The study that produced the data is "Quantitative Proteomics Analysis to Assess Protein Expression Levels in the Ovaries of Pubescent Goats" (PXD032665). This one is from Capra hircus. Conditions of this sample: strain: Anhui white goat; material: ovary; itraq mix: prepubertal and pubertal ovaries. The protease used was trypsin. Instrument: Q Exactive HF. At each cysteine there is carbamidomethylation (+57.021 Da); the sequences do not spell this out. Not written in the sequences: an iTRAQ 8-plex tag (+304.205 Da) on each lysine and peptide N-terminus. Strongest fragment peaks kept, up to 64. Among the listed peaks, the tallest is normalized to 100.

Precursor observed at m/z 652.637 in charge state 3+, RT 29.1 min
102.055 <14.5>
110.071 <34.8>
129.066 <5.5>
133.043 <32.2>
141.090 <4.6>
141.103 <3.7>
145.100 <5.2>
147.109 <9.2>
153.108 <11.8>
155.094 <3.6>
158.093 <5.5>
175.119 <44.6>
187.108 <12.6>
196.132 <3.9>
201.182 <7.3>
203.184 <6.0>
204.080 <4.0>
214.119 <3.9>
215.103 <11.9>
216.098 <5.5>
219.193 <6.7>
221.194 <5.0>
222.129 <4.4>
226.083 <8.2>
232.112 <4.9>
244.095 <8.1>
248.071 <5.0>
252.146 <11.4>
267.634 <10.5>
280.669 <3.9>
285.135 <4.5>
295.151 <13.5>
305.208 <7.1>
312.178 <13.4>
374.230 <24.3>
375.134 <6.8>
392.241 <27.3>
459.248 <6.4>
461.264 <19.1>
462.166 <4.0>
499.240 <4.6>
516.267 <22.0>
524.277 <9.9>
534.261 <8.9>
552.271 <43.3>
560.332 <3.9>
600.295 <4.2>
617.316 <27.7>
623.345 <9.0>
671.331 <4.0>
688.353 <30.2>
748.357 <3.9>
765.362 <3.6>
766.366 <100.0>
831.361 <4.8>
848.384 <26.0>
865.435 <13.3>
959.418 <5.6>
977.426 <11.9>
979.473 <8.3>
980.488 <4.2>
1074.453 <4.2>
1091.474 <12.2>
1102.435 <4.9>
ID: SCVDVNECATGFHR [high]
Elemental formula: C73[13C]7H126N25[15N]O27S2 | Monoisotopic mass: 1954.8932 Da | Matched intensity: 77% | Bond coverage: 12 of 13 | Measured neutral mass: 1954.889 Da
Annotated peaks: [(102.06, "immonium E"), (110.07, "immonium H"), (133.04, "immonium C(cam)"), (158.09, "y1-NH3"), (175.12, "y1"), (187.11, "int. VD-CO"), (214.12, "int. VN"), (215.10, "int. VD"), (216.10, "int. NE-CO"), (226.08, "int. NE-H2O"), (244.10, "int. NE"), (285.14, "int. FH"), (295.15, "y2-NH3"), (312.18, "y2"), (375.13, "int. CVD"), (392.24, "b1"), (459.25, "y3"), (462.17, "int. ECAT"), (499.24, "y4-NH3"), (516.27, "y4"), (524.28, "a2"), (534.26, "b2-H2O"), (552.27, "b2"), (600.30, "y5-NH3"), (617.32, "y5"), (623.35, "a3"), (671.33, "y6-NH3"), (688.35, "y6"), (748.36, "b4-H2O"), (766.37, "b4"), (831.36, "y7-NH3"), (848.38, "y7"), (865.44, "b5"), (959.42, "y8-H2O"), (977.43, "y8"), (979.47, "b6"), (1074.45, "y9-NH3"), (1091.47, "y9")]